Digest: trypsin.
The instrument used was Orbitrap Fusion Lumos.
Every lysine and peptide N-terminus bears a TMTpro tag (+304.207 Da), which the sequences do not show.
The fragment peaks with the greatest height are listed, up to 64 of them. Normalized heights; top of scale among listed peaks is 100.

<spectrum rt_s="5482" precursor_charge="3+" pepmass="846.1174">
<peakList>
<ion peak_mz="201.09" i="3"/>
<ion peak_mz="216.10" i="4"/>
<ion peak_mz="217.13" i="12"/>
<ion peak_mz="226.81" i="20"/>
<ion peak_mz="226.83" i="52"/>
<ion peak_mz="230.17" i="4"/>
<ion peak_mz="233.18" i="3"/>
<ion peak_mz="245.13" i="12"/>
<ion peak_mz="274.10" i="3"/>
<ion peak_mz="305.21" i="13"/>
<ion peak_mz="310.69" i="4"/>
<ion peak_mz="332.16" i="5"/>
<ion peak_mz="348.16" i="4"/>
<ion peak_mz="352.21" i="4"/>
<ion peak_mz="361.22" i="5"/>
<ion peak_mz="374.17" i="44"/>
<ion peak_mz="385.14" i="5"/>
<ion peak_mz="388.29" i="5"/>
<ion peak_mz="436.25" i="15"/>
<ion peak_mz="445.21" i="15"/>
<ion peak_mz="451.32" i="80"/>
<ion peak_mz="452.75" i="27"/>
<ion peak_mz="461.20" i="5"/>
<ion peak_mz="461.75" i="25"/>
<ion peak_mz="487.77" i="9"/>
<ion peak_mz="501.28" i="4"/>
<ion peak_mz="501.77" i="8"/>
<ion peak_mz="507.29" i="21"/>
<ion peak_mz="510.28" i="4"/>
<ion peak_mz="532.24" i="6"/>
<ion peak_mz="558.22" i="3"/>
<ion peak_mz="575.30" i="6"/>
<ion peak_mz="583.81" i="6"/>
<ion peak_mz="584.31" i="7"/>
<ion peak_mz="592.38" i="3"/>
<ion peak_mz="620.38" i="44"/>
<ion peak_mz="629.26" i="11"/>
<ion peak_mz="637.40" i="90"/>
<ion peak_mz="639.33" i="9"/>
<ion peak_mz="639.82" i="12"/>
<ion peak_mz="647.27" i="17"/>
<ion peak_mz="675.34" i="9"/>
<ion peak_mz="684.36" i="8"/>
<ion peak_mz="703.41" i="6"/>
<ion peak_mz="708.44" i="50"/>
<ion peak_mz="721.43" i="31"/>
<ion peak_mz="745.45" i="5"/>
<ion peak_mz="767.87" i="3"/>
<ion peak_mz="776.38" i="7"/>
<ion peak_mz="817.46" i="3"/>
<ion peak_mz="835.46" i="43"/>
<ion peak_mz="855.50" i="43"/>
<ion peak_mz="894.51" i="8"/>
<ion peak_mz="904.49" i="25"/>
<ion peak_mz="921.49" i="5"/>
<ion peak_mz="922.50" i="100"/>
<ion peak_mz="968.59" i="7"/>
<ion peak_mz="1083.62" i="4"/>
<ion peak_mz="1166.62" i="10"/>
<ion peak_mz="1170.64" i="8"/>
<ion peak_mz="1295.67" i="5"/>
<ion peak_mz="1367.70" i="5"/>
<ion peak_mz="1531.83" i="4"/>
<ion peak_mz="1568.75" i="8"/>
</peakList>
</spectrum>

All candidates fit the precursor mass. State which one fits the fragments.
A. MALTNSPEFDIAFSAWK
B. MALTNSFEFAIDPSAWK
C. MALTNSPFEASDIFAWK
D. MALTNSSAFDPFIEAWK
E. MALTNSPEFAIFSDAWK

MALTNSPFEASDIFAWK, option C. The counts of b and y ions that match are 10 for A, 9 for B, 16 for C, 9 for D and 11 for E.

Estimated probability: 99%
Fragment ions: 201.09 -> internal EA, 216.10 -> internal TN, 217.13 -> internal PF-CO, 245.13 -> internal PF, 274.10 -> internal ASD, 305.21 -> whole tag, 310.69 -> y2-NH3^2+, 332.16 -> internal SPF, 348.16 -> internal FEA, 374.17 -> internal PFE, 436.25 -> b1, 445.21 -> internal PFEA, 451.32 -> y1, 461.20 -> internal SPFE, 507.29 -> b2, 532.24 -> internal PFEAS, 592.38 -> a3, 620.38 -> b3, 637.40 -> y2, 647.27 -> internal PFEASD, 703.41 -> b4-H2O, 708.44 -> y3, 721.43 -> b4, 817.46 -> b5-H2O, 835.46 -> b5, 855.50 -> y4, 894.51 -> a6, 904.49 -> b6-H2O, 922.50 -> b6, 968.59 -> y5, 1083.62 -> y6, 1166.62 -> b8, 1170.64 -> y7, 1295.67 -> b9, 1568.75 -> b12